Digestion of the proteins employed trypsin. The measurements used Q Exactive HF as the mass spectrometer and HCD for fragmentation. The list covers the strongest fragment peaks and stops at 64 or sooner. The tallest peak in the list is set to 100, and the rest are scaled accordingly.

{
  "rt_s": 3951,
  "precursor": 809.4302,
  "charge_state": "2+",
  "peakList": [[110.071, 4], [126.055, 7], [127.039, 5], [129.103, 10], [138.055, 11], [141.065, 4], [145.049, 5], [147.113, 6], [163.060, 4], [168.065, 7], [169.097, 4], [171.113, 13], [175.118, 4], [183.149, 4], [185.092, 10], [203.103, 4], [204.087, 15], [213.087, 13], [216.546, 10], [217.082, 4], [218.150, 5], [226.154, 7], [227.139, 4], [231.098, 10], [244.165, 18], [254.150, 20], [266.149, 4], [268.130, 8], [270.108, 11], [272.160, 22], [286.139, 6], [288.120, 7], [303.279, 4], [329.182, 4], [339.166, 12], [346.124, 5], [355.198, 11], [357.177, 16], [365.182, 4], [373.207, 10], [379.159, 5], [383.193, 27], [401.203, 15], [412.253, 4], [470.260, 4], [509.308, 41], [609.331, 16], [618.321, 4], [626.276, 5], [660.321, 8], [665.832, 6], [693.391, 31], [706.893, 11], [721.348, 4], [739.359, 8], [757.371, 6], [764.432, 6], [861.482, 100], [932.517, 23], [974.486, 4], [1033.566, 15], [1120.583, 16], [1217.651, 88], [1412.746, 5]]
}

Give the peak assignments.
147.11,y1
244.17,y2
412.25,y4
509.31,y5
693.39,y7
764.43,y8
861.48,y9
932.52,y10
1033.57,y11
1217.65,y13
609.33,y13(2+)
171.11,b2
272.16,b3
401.20,b4
757.37,b8
129.10,y1-18
226.15,y2-18
227.14,y2-17
254.15,b3-18
383.19,b4-18
739.36,b8-18
373.21,a4
169.10,internal AP
185.09,internal PS
203.10,internal TE-28
213.09,internal TE-18
231.10,internal TE
266.15,internal PAP
268.13,internal PST-18
270.11,internal GTE-18
286.14,internal PST
288.12,internal GTE
357.18,internal PSTA

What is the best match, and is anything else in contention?
IGTEPSTAPAPSPPAPK (confidence 0.99)

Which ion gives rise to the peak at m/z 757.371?
m/z 757.371, ion b8, the first 8 residues (IGTEPSTA), charge 1+.

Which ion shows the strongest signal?
m/z 861.482 corresponds to y9, i.e. the last 9 residues (PAPSPPAPK), charge 1+.

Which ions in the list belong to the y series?
y1, y2, y4, y5, y7, y8, y9, y10, y11 and y13.